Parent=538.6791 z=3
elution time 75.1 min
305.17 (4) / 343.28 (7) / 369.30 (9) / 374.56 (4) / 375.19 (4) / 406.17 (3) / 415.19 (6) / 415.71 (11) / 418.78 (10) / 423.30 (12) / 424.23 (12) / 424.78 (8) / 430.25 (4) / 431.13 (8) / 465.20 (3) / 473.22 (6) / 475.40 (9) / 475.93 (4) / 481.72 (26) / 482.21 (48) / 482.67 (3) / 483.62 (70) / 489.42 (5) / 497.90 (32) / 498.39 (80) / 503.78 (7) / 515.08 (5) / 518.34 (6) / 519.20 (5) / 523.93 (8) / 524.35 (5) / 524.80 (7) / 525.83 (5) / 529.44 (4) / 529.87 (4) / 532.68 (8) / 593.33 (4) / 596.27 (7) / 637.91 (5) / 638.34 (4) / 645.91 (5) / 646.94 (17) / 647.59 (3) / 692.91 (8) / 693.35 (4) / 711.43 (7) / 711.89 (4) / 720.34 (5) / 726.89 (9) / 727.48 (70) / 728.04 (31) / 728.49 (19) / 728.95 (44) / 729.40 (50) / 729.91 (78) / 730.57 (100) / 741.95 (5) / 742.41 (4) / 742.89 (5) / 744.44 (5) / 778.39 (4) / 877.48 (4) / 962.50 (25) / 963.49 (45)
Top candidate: (tmtpro)-K(tmtpro)VLELTFR
Probability: 90%
PTMs: a TMTpro tag on the N-terminus and a TMTpro tag on K1; Formula: C63[13C]14H130N14[15N]4O18; Intensity explained: 7%; Bonds covered: 5 of 7
Fragment matches: b1^2+ (369.30) | b2^2+ (418.78) | y3 (423.30) | b3^2+ (475.40) | p-H2O^3+ (532.68) | b6^2+ (646.94) | y6 (778.39) | y7 (877.48)

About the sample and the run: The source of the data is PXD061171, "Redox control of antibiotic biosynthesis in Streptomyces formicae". The sample was taken from Streptomyces formicae. Sample details: material: whole-cell biomass; medium: SFM agar; time: 5 days growth. The peptides result from digestion with trypsin. MS/MS on Orbitrap Eclipse, fragmentation by CID. Fragment masses are of low resolution, good to about 0.5 m/z.